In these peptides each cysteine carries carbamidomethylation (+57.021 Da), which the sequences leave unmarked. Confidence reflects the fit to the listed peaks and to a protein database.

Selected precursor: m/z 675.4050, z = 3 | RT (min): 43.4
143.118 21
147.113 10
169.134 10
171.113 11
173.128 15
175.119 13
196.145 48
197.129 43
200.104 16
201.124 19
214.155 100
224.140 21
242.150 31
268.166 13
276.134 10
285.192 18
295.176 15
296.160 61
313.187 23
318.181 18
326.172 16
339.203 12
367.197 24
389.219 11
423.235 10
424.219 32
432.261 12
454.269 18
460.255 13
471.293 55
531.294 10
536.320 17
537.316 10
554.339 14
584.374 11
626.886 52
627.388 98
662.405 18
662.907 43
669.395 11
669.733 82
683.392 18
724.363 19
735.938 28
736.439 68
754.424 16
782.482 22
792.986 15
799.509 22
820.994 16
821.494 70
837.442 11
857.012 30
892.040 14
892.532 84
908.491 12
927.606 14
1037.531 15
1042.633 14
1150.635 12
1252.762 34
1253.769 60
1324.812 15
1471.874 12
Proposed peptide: QIAAGIFAPLDKSKLPNLK
Match confidence: 99%
PTMs: none; Chemical formula: C94H158N24O25; Theoretical neutral mass: 2023.1830 Da; Precursor mass error: +5.0 ppm; Intensity explained: 54%; Neutral mass: 2023.193 Da; Stretches of unproven order: Q1-I2, G5-I6, P9-L10, S13-K14, P16-L18
Matched peaks: [(143.12, "internal-GI-28"), (147.11, "y1"), (171.11, "internal-GI"), (200.10, "internal-AAG"), (214.16, "a2"), (224.14, "b2-18"), (242.15, "b2"), (285.19, "a3"), (295.18, "b3-18"), (296.16, "b3-17"), (313.19, "b3"), (318.18, "internal-GIF"), (326.17, "internal-PLD"), (367.20, "b4-17"), (389.22, "internal-AGIF"), (423.24, "b5-18"), (424.22, "b5-17"), (454.27, "y4-17"), (471.29, "y4"), (536.32, "b6-18"), (554.34, "b6"), (584.37, "y5"), (626.89, "y11^2"), (662.41, "y12^2"), (669.40, "prec-18^3"), (669.73, "prec-17^3"), (683.39, "b7-18"), (735.94, "y13^2"), (754.42, "b8-18"), (782.48, "y7-17"), (799.51, "y7"), (820.99, "y15^2"), (892.04, "y17^2"), (927.61, "y8"), (1042.63, "y9"), (1252.76, "y11")]

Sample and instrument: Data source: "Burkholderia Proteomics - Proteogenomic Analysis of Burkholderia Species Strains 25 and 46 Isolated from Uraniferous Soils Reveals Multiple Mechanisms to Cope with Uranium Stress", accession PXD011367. Organism: Burkholderia sp. H5.7(2011). Sample conditions: strain: SRS-46; genome: SAMN08567954; material: cells; treatment: uranyl nitrate; dose: 1000 µM uranium; time: 1 day; medium: 4 M medium with 0.04% yeast extract. Proteins were digested with trypsin. Recorded on Q Exactive.